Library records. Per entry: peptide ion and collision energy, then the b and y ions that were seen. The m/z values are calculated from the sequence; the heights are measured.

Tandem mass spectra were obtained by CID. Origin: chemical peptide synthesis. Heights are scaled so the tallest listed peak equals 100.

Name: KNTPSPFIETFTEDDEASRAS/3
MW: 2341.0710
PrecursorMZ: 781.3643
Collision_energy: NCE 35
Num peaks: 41
243.145 4 b2
333.188 5 y3
386.703 4 b7²⁺
420.220 11 y4
425.680 2 y8²⁺
443.245 5 b8²⁺
490.202 4 y9²⁺
491.257 12 y5
528.278 7 b5
540.726 4 y10²⁺
558.290 9 b10²⁺
614.260 9 y11²⁺
620.300 9 y6
625.330 5 b6
631.824 19 b11²⁺
664.784 16 y12²⁺
682.348 11 b12²⁺
729.305 30 y13²⁺
735.327 16 y7
746.870 100 b13²⁺
772.399 84 b7
804.383 5 b14²⁺
850.354 12 y8
861.896 7 b15²⁺
885.483 7 b8
907.908 4 y16²⁺
926.418 18 b16²⁺
951.424 4 y17²⁺
961.936 33 b17²⁺
979.396 7 y9
999.950 4 y18²⁺
1005.452 14 b18²⁺
1014.525 9 b9
1050.474 7 y19²⁺
1080.444 11 y10
1083.503 65 b19²⁺
1107.495 12 y20²⁺
1115.573 7 b10
1119.021 7 b20²⁺
1227.512 4 y11
1262.642 4 b11

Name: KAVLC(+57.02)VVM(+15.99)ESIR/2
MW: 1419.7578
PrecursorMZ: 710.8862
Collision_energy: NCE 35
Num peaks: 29
288.203 4 y2
299.208 9 b3
375.235 15 y3
375.694 3 y6²⁺
412.292 27 b4
425.229 6 y7²⁺
459.251 3 b8²⁺
504.278 9 y4
505.244 6 y8²⁺
523.772 5 b9²⁺
561.786 13 y9²⁺
567.288 2 b10²⁺
572.323 20 b5
611.320 5 y10²⁺
623.830 5 b11²⁺
646.839 3 y11²⁺
651.313 29 y5
671.391 18 b6
750.381 46 y6
770.459 15 b7
849.450 43 y7
917.495 7 b8
1009.481 100 y8
1046.537 14 b9
1122.565 53 y9
1133.569 5 b10
1221.633 33 y10
1246.653 13 b11
1292.670 29 y11

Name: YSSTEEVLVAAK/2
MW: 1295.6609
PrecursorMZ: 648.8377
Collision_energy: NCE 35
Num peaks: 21
218.150 7 y2
251.103 23 b2
289.187 34 y3
388.255 38 y4
429.750 1 y8²⁺
439.182 3 b4
501.340 30 y5
523.790 11 y10²⁺
568.225 12 b5
600.408 21 y6
697.268 4 b6
729.451 49 y7
796.336 8 b7
858.493 38 y8
909.420 18 b8
959.541 26 y9
1008.488 25 b9
1046.573 100 y10
1079.526 11 b10
1133.605 14 y11
1150.563 8 b11

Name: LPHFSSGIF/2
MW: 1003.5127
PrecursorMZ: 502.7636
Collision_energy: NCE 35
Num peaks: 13
166.086 34 y1
279.170 2 y2
348.203 3 b3
363.682 1 b7²⁺
397.695 2 y7²⁺
420.224 21 b8²⁺
423.224 2 y4
495.271 3 b4
582.303 3 b5
657.324 3 y6
669.336 2 b6
726.357 16 b7
839.441 100 b8

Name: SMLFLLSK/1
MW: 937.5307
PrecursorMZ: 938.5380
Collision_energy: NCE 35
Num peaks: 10
332.164 28 b3
347.229 38 y3
460.313 45 y4
479.232 57 b4
592.316 100 b5
607.381 49 y5
705.400 54 b6
720.465 31 y6
792.432 29 b7
851.506 3 y7

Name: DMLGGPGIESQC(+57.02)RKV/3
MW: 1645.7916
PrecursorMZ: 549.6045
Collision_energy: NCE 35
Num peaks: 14
201.645 1 y3²⁺
247.075 17 b2
360.159 10 b3
417.180 4 b4
474.202 2 b5
510.269 11 y8²⁺
587.306 4 y10²⁺
615.817 14 y11²⁺
628.276 2 b7
644.327 100 y12²⁺
700.869 60 y13²⁺
701.316 61 b13²⁺
765.364 10 b14²⁺
766.390 4 y14²⁺

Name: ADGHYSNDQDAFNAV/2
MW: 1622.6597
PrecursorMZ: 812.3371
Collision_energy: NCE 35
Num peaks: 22
303.166 3 y3
381.152 1 b4
450.235 3 y4
521.272 2 y5
544.215 2 b5
587.723 2 b11²⁺
631.247 2 b6
636.299 2 y6
661.258 9 b12²⁺
718.279 26 b13²⁺
719.305 3 y13²⁺
745.290 40 b7
753.798 100 b14²⁺
764.357 3 y7
860.317 5 b8
879.384 1 y8
988.375 9 b9
993.427 1 y9
1080.459 1 y10
1103.402 10 b10
1174.440 18 b11
1321.508 18 b12

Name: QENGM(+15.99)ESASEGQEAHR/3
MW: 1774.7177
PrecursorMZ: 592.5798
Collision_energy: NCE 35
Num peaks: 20
258.108 6 b2
312.178 12 y2
349.172 18 y6²⁺
383.215 18 y3
413.694 12 y7²⁺
457.210 35 y8²⁺
492.728 29 y9²⁺
512.258 18 y4
536.244 76 y10²⁺
600.766 88 y11²⁺
640.316 6 y5
674.283 47 y12²⁺
697.338 35 y6
702.794 94 y13²⁺
759.815 100 y14²⁺
792.283 24 b7
801.310 6 b15²⁺
824.337 6 y15²⁺
826.380 6 y7
913.412 12 y8

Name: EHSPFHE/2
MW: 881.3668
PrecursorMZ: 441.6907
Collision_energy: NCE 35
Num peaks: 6
267.109 50 b2
354.141 25 b3
368.164 50 b6²⁺
377.169 25 y6²⁺
529.241 62 y4
616.273 100 y5

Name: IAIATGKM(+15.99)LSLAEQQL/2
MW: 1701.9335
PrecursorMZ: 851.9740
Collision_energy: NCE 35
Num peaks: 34
260.160 4 y2
298.213 1 b3
369.250 4 b4
388.219 9 y3
458.270 2 b9²⁺
470.297 3 b5
517.262 9 y4
527.319 2 b6
558.328 1 b11²⁺
588.299 38 y5
593.847 3 b12²⁺
655.414 3 b7
658.368 7 b13²⁺
667.853 3 y12²⁺
701.383 17 y6
703.371 5 y13²⁺
722.397 18 b14²⁺
759.913 4 y14²⁺
786.427 95 b15²⁺
788.415 28 y7
795.432 2 y15²⁺
802.449 7 b8
901.499 3 y8
915.533 41 b9
1002.565 31 b10
1048.534 3 y9
1115.649 100 b11
1176.629 2 y10
1186.686 64 b12
1233.651 10 y11
1315.729 37 b13
1334.698 6 y12
1405.736 3 y13
1443.788 23 b14

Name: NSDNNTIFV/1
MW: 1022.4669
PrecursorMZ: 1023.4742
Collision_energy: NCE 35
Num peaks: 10
431.152 4 b4
479.286 6 y4
545.195 6 b5
593.329 6 y5
646.243 17 b6
707.372 35 y6
759.327 100 b7
822.399 4 y7
906.395 59 b8
909.431 2 y8

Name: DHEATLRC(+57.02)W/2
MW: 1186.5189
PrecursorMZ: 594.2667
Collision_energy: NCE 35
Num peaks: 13
253.093 75 b2
365.128 25 y2
382.136 50 b3
453.173 12 b4
492.222 38 b8²⁺
521.229 25 y3
536.753 75 y8²⁺
554.221 25 b5
634.313 25 y4
735.361 62 y5
806.398 100 y6
823.406 25 b7
935.440 100 y7

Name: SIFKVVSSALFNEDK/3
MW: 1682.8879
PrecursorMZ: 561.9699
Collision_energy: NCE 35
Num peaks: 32
201.123 9 b2
262.140 4 y2
326.650 9 y5²⁺
337.715 1 b6²⁺
383.193 20 y6²⁺
391.182 3 y3
418.711 7 y7²⁺
424.747 7 b8²⁺
460.266 18 b9²⁺
462.227 4 y8²⁺
476.287 3 b4
505.225 31 y4
516.808 49 b10²⁺
555.277 1 y10²⁺
575.355 2 b5
590.342 10 b11²⁺
604.812 1 y11²⁺
647.364 2 b12²⁺
652.294 100 y5
668.859 2 y12²⁺
674.424 7 b6
711.885 6 b13²⁺
742.393 84 y13²⁺
761.456 4 b7
765.378 34 y6
769.398 6 b14²⁺
798.935 2 y14²⁺
836.415 9 y7
848.488 6 b8
919.525 48 b9
923.447 1 y8
1032.609 11 b10

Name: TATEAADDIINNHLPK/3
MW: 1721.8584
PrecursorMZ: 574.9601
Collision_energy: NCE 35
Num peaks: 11
173.092 2 b2
244.166 2 y2
474.785 5 y8²⁺
532.298 2 y9²⁺
589.812 2 y10²⁺
625.330 12 y11²⁺
660.849 15 y12²⁺
722.394 2 y6
725.370 20 y13²⁺
775.894 100 y14²⁺
811.413 3 y15²⁺